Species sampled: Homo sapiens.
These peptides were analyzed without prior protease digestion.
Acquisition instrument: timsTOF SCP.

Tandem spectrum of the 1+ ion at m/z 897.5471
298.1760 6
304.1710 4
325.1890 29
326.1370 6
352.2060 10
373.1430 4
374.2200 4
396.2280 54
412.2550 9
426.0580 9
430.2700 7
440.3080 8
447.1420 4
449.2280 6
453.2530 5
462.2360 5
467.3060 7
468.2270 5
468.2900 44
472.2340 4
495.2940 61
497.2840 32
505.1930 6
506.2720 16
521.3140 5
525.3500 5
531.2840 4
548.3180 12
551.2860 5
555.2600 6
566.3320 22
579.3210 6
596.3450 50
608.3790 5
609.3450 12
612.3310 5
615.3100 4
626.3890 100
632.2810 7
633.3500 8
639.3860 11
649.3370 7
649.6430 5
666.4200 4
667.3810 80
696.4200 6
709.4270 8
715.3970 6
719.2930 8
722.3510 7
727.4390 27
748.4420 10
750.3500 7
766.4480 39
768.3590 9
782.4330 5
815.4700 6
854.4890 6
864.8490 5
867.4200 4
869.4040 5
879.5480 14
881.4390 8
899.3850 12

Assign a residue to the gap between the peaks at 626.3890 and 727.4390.
The peaks are 101.0500 apart, matching threonine (T) with residue mass 101.0477.

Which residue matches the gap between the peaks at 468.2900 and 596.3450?
The peaks are 128.0550 apart, matching glutamine (Q) with residue mass 128.0586.

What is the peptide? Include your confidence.
1) AVTPVQAVI (confidence 99%)

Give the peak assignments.
y4 (430.2700) | y6 (626.3890) | y7 (727.4390) | b5 (468.2900) | b6 (596.3450) | b7 (667.3810) | b8 (766.4480) | y4-H2O (412.2550) | y7-H2O (709.4270) | b6-NH3 (579.3210) | b8-H2O (748.4420) | a7 (639.3860) | p-H2O (879.5480) | internal VTP (298.1760) | internal PVQ (325.1890) | internal PVQA (396.2280) | internal PVQAV (495.2940)